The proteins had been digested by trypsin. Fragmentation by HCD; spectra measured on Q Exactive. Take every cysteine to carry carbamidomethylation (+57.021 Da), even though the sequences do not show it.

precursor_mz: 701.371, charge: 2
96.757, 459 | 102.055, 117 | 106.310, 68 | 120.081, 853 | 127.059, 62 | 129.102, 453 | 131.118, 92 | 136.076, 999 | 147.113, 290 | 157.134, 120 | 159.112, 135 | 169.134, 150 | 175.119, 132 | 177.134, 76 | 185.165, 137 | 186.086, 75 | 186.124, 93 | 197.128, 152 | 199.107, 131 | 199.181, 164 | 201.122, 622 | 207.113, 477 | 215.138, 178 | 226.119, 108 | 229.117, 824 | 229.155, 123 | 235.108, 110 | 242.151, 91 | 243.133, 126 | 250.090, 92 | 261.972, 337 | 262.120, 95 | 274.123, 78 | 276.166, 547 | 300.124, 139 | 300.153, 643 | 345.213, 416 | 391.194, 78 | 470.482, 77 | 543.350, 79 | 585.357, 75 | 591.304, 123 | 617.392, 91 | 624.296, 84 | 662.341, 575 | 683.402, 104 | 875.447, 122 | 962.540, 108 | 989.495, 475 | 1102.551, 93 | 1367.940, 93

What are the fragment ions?
175.119 -> y_1 +R; 276.166 -> y_2 +T; 391.194 -> y_3 +D; 591.304 -> y_5 +SI; 662.341 -> y_6 +A; 875.447 -> y_8 +NV; 989.495 -> y_9 +N; 229.117 -> b_2 +DL; 300.153 -> b_3 +A; 624.296 -> b_6-NH3; 201.122 -> a_2

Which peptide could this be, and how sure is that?
DLALNNVASIDTR
Certainty: near certain, 99%

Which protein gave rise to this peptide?
RNA helicase aquarius (TRIADDRAFT_30088, B3S6F3, Trichoplax adhaerens), residues 337 to 349.

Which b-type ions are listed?
b2 and b3.

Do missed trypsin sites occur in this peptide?
No site was missed.

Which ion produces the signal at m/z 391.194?
For m/z 391.194, the assignment is y_3: the last 3 residues (DTR), charge 1+.